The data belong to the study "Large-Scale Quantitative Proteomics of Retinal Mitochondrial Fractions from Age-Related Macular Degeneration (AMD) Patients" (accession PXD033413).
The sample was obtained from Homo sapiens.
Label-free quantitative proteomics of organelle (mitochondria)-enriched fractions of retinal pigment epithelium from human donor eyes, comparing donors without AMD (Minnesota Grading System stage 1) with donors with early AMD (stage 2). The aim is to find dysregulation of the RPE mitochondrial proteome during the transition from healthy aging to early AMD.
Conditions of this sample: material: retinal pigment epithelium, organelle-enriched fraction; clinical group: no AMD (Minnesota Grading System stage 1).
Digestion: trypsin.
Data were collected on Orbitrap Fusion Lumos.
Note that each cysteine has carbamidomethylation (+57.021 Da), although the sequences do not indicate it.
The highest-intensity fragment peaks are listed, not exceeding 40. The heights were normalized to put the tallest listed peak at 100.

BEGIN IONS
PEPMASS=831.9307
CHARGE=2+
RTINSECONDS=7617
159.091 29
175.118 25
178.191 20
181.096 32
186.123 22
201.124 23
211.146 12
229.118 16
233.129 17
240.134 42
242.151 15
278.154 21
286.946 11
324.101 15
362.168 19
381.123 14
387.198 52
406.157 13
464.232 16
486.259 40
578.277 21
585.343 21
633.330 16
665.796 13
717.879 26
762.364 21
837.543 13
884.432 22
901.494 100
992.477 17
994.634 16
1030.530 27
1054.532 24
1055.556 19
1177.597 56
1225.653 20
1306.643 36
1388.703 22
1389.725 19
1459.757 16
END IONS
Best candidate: VEKEFEPLLNWMK
Estimated confidence: 0.99
Could also be: none in contention
Mods: none
Explained intensity: 47%
Bonds covered: 8 of 12
Protein: Endoplasmin (HSP90B1, P14625)
Protein positions: 611-623
Protein's organism: Homo sapiens
Observed mass: 1661.847 Da
Assignments: y_2 at 278.15, y_3 at 464.23, y_4 at 578.28, y_7 at 901.49, y_8 at 1030.53, y_9 at 1177.60, y_10 at 1306.64, y_11^2 at 717.88, b_2 at 229.12, b_4 at 486.26, b_5 at 633.33, b_6 at 762.36, a_2 at 201.12, int. EFE at 406.16, imm(W) at 159.09